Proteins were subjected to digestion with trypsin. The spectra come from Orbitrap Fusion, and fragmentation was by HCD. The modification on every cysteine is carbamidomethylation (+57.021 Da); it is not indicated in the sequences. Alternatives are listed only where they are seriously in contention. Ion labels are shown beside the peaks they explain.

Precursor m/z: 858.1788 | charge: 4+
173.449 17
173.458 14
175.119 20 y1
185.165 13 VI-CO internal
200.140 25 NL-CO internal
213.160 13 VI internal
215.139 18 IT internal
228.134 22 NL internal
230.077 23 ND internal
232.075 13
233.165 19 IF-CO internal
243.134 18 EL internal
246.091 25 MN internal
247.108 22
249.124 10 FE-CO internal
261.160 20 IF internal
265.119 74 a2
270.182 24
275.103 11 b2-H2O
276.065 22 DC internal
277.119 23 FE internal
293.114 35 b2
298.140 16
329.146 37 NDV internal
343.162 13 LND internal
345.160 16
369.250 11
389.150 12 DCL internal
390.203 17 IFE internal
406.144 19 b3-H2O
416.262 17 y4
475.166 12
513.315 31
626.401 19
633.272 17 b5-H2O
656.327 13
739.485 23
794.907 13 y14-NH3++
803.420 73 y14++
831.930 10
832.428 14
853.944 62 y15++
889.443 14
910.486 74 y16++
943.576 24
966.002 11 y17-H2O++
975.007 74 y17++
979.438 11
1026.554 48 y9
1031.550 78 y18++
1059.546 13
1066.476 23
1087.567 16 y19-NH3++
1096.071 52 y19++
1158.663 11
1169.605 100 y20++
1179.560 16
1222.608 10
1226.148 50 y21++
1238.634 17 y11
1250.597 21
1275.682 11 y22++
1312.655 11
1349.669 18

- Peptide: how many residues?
  Length: 29 residues.

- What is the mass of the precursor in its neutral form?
  The value is 3428.686 Da, the product of (m/z − 1.00728) and 4.

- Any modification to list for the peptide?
  No, there is none to report.

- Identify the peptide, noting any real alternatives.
  EYMNLNDVIFELEITPNRPDCLSHIGIAR
Posterior probability: 0.99
Runners-up: none close

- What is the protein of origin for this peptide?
  Phenylalanine--tRNA ligase beta subunit (pheT, Q8RHB5), residues 149 to 177.

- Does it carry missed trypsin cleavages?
  No.

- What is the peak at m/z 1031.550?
  What appears at m/z 1031.550 is y18++, namely the last 18 residues (LEITPNRPDCLSHIGIAR), charge 2+.

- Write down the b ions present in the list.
  b2.